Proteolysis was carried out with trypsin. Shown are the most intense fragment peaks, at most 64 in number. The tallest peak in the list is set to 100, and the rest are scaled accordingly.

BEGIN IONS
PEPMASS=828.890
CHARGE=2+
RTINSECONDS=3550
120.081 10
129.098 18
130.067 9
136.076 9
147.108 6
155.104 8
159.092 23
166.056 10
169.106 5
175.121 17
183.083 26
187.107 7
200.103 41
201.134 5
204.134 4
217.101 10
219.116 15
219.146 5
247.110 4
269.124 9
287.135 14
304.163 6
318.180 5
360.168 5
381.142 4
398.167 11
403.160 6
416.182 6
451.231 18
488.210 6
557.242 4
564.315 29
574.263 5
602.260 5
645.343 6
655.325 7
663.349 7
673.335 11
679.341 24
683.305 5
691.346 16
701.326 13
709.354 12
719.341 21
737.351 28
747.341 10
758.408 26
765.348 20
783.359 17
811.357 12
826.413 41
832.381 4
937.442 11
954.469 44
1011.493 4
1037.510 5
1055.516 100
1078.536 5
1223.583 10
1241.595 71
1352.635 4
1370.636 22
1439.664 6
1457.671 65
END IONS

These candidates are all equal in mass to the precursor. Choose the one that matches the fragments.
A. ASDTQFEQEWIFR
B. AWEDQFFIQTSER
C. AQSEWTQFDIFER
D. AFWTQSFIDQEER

C

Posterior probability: 0.99
Assigned peaks: 1055.516 y8; 1241.595 y9; 1457.671 y11; 954.469 y7; 200.103 b2; 826.413 y6; 564.315 y4; 679.341 y5; 159.092 Imm-W; 1370.636 y10; 451.231 y3; 175.121 y1; 287.135 b3; 937.442 y7-NH3; 398.167 b4-H2O; 120.081 Imm-F; 1223.583 y9-H2O; 269.124 b3-H2O; 416.182 b4; 304.163 y2; 403.160 internal SEW; 1439.664 y11-H2O; 1037.510 y8-H2O; 574.263 a5; 602.260 b5; 1352.635 y10-H2O